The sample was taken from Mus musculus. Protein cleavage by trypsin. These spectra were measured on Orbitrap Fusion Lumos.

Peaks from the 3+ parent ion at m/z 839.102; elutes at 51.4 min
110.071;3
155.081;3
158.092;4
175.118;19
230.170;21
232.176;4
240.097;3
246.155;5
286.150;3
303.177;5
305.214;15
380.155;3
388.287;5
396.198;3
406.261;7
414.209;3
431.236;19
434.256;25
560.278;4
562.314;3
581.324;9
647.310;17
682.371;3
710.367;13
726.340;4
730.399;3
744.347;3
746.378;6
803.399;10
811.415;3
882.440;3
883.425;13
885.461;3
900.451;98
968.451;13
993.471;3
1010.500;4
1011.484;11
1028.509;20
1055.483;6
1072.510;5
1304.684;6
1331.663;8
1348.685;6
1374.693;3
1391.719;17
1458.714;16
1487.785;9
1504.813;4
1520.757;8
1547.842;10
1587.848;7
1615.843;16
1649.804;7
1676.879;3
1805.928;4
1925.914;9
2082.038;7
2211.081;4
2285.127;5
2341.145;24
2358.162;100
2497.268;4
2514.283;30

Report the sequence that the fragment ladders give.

The precursor m/z of 839.102 at charge 3+ translates to a neutral mass of 2514.284 Da.

y series from the C-terminal end, starting value H2O + H+ (19.018):
y1 175.118: +156.100 = R
y2 303.177: +128.059 = Q
y3 431.236: +128.059 = Q
y4 560.278: +129.042 = E
y5 647.310: +87.032 = S
y6 746.378: +99.068 = V
y7 803.399: +57.021 = G
y8 900.451: +97.052 = P
y9 1028.509: +128.058 = Q
y11 1547.842: +519.333 = a gap that fits K(+304.21) + S (order open)
y12 1676.879: +129.037 = E
y13 1805.928: +129.049 = E
y15 2082.038: +276.110 = a gap that fits E + F (order open)
What is left from the last y ion to MH+: 433.25 = E with the terminal +304.21

Start at 1.007 (a proton) and follow the b series from the N-terminus:
b1 434.256: +433.249 = E with the terminal +304.21
b2 581.324: +147.068 = F
b3 710.367: +129.043 = E
b5 968.451: +258.084 = possibly E + E
b6 1055.483: +87.032 = S
b7 1487.785: +432.302 = K(+304.21)
b8 1615.843: +128.058 = Q

The peptide (tmtpro)-EFEEESK(tmtpro)QPGVSEQQR is the match, with a theoretical mass of 2514.285 Da.

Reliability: confident, 99%
Peak identities:
- 900.45: y8
- 434.26: b1
- 1028.51: y9
- 175.12: y1
- 431.24: y3
- 647.31: y5
- 1615.84: b8
- 305.21: tag ion
- 710.37: b3
- 883.43: y8-NH3
- 968.45: b5
- 1011.48: y9-NH3
- 803.40: y7
- 1547.84: y11
- 581.32: b2
- 1487.79: b7
- 2082.04: y15
- 1587.85: a8
- 406.26: a1
- 1055.48: b6
- 746.38: y6
- 303.18: y2
- 158.09: y1-NH3
- 560.28: y4
- 1805.93: y13
- 1010.50: y9-H2O
- 155.08: internal PG
- 414.21: y3-NH3
- 682.37: a3
- 286.15: y2-NH3
- 1676.88: y12
- 885.46: b10++
- 882.44: y8-H2O